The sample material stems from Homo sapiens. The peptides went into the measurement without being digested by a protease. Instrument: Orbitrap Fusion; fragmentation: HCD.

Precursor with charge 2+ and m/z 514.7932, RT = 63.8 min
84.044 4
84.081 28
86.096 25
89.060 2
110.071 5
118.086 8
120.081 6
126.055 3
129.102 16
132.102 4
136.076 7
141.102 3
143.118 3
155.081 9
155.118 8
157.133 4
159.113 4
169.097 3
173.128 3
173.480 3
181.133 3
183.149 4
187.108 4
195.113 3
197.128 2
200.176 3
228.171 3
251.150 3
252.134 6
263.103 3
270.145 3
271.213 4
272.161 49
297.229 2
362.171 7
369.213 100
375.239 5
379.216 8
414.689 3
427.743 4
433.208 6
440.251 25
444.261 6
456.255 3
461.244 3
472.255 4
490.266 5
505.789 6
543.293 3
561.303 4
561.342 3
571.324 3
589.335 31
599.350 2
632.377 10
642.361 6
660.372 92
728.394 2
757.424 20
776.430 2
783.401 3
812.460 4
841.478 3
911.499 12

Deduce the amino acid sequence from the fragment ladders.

With m/z 514.7932 and charge 2+, the precursor has a neutral mass of 1027.572 Da.

y fragments, read from the C-terminus, starting with one water and one proton (19.018):
y1 118.086: +99.068 = V
y3 272.161: +154.075 = a gap consistent with G + P
y4 369.213: +97.052 = P
y5 440.251: +71.038 = A
MH+ exceeds the last y ion by 588.33, corresponding to a gap of unknown composition

Series: b; read from: N-terminus; start: a proton (1.007):
b2 228.171: +227.164 = a gap consistent with K + V
b3 375.239: +147.068 = F
b4 490.266: +115.027 = D
b5 589.335: +99.069 = V
b6 660.372: +71.037 = A
b7 757.424: +97.052 = P
b9 911.499: +154.075 = a gap consistent with G + P
Step from the last b ion to MH+ less water: 99.07 = V

So far the sequence reads [227.164 Da]FDVAP[154.075 Da]V, with masses in place of the unread parts.

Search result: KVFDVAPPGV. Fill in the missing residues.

227.164 Da is KV, whose residues add up to 227.163.
154.075 Da is PG, whose residues add up to 154.074.
Whole peptide: calculated 1027.570 Da, measured 1027.572.

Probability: 99%
Peak labels:
imm K-NH3	84.081
y1+	118.086
imm F	120.081
int AP-CO	141.102
int PG	155.081
int AP	169.097
int PP	195.113
a2+	200.176
b2+	228.171
int PPG	252.134
int FD	263.103
y3+	272.161
int VFD	362.171
y4+	369.213
b3+	375.239
b7++	379.216
b8++	427.743
int FDVA	433.208
y5+	440.251
b9++	456.255
b4-H2O+	472.255
b4+	490.266
p-H2O++	505.789
a5+	561.342
b5-H2O+	571.324
b5+	589.335
a6+	632.377
b6-H2O+	642.361
b6+	660.372
b7+	757.424
y8-H2O+	783.401
b9+	911.499